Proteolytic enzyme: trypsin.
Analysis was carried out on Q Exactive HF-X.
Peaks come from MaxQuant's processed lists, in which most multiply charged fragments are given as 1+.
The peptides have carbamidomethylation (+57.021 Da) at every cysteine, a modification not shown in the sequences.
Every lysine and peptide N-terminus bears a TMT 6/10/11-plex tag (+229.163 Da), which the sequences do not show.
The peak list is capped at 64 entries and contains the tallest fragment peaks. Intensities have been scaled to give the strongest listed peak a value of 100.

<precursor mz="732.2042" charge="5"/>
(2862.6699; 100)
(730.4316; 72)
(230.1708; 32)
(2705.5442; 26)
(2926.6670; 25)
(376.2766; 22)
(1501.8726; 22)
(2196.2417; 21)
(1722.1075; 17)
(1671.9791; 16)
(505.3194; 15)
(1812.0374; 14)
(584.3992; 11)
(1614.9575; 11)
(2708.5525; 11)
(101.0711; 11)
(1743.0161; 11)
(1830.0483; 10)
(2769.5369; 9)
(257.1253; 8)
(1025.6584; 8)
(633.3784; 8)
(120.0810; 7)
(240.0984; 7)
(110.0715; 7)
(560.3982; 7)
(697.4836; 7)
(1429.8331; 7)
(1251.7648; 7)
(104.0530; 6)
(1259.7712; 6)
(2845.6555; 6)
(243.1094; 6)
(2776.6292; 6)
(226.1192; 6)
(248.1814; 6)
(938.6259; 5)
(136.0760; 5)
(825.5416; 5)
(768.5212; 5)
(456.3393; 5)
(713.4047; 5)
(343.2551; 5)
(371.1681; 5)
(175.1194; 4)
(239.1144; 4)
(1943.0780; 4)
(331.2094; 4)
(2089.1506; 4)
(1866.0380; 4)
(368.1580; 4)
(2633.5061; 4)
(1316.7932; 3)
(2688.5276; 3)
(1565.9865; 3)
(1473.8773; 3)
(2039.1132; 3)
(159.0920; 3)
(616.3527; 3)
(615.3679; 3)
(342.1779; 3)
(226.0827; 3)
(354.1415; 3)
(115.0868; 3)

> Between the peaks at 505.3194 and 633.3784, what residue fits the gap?
The gap amounts to 128.0590; the matching residue is glutamine (Q) at residue mass 128.0586.

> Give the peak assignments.
y1 (376.28); y2 (505.32); y3 (633.38); y4 (730.43); b1 (343.26); b2 (456.34); b3 (584.40); b4 (697.48); b5 (768.52); b6 (825.54); b7 (938.63); b8 (1025.66); b10 (1259.77); b11 (1316.79); b13 (1501.87); b14 (1614.96); b15 (1671.98); b16 (1743.02); b17 (1830.05); b19 (2089.15); y3-H2O (615.37); y3-NH3 (616.35); y4-NH3 (713.40); b17-H2O (1812.04); b18-H2O (1943.08); a13 (1473.88); int PQ (226.12); int NQ (243.11); int QQ (257.13); int QVN (342.18); int NQQ (371.17); immonium Q (101.07); immonium M (104.05); immonium H (110.07); tag ion (230.17)

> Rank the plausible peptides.
LLQIAGISPHGNALGASMQQQVNQQIPQEK
ID confidence: almost certain

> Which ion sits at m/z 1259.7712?
That's b10 at m/z 1259.7712, in other words the first 10 residues (LLQIAGISPH), charge 1+.

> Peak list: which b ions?
b1, b2, b3, b4, b5, b6, b7, b8, b10, b11, b13, b14, b15, b16, b17 and b19.

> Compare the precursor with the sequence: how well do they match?
By calculation the m/z is 732.2048, which means an error of -0.8 ppm.

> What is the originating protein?
ATP-dependent clpX-like chaperone, mitochondrial (CLPX, O76031), residues 240 to 269.